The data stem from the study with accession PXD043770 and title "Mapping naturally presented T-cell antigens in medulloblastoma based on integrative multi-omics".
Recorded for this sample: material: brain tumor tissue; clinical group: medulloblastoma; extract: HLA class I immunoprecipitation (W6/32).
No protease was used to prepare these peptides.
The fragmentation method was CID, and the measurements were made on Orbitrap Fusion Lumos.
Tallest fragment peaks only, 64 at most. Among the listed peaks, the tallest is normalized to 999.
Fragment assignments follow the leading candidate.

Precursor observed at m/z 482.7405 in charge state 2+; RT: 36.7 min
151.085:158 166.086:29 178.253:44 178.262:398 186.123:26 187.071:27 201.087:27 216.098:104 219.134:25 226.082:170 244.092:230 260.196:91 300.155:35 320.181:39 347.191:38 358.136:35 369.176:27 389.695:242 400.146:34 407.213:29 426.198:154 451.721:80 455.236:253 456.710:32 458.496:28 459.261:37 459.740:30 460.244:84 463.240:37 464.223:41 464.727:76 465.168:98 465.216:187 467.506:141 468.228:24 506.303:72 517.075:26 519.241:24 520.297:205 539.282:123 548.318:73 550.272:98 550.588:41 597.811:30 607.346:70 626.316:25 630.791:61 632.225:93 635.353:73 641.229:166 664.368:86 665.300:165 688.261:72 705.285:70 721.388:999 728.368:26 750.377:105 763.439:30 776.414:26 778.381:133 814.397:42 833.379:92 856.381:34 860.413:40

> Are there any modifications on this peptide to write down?
None.

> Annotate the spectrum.
y2 260.20
y5 607.35
y6 664.37
y7 721.39
b2 244.09
b4 358.14
b7 705.29
b8 833.38
b2-H2O 226.08
b7-NH3 688.26
a2 216.10

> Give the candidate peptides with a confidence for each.
NEGGPSYKL (secure, 99%)

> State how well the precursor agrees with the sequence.
The theoretical m/z is 482.7404, which gives an error of +0.3 ppm.

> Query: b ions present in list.
b2, b4, b7 and b8.

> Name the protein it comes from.
Phospholipase A-2-activating protein (PLAA, Q9Y263), residues 410 to 418.